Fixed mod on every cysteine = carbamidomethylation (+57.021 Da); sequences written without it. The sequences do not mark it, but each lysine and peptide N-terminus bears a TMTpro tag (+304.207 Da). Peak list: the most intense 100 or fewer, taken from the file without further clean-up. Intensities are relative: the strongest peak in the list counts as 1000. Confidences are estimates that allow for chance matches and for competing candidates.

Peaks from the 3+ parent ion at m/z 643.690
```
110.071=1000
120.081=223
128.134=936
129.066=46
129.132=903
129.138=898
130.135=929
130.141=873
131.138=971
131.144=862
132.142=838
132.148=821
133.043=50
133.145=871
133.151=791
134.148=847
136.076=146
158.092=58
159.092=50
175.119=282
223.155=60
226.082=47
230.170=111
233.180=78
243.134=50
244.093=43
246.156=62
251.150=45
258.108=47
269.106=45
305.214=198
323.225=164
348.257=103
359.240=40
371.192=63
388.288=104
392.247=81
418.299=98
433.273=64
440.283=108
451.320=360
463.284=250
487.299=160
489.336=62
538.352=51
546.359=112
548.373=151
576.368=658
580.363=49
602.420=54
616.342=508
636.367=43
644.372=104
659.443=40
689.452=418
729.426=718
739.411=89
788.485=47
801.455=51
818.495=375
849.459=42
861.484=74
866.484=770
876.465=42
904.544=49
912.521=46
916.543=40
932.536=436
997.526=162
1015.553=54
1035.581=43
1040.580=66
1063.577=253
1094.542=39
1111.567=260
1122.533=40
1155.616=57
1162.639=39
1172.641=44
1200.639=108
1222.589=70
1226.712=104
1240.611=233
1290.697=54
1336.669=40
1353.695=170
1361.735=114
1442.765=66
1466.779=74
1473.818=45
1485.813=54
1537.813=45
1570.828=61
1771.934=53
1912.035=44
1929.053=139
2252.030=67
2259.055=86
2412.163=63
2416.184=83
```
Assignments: y1 = 175.119; y2 = 246.156; y3 = 359.240; y4 = 487.299; y5 = 616.342; y6 = 729.426; y7 = 866.484; y8 = 997.526; y9 = 1111.567; y10 = 1240.611; y11 = 1353.695; y12 = 1466.779; y13 = 1537.813; b1 = 392.247; b2 = 463.284; b3 = 576.368; b4 = 689.452; b5 = 818.495; b6 = 932.536; b7 = 1063.577; b8 = 1200.639; b10 = 1442.765; b11 = 1570.828; y1-NH3 = 158.092; y7-NH3 = 849.459; y9-NH3 = 1094.542; y10-H2O = 1222.589; y11-NH3 = 1336.669; a3 = 548.373; a6 = 904.544; a7 = 1035.581; a8 = 1172.641; p = 1929.053; int. HI-CO = 223.155; int. EN-H2O = 226.082; int. LE = 243.134; int. EN = 244.093; int. HI = 251.150; int. EQ = 258.108; int. MH = 269.106; int. IEQ = 371.192; H immonium = 110.071; intact tag = 305.214; reporter ion = 128.134; reporter ion = 129.132; reporter ion = 129.138; reporter ion = 130.135; reporter ion = 130.141; reporter ion = 131.138; reporter ion = 131.144; reporter ion = 132.142; reporter ion = 132.148; reporter ion = 133.145; reporter ion = 133.151; reporter ion = 134.148
Candidate peptides:
* SALLENMHIEQLAR [0.99]
PTMs: only the fixed ones | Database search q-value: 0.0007 | Precursor neutral mass: 1928.048 Da | Peptide ends: one end was not made by the enzyme

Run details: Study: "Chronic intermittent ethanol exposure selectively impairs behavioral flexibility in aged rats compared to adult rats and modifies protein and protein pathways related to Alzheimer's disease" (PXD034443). Sample organism: Rattus norvegicus. Experimental condition: material: hippocampus; time: aged (70 weeks old at start); tmt mix: ethanol gavage and water gavage rats; fraction: 17. Digestion: trypsin. The measurements were made on Q Exactive HF.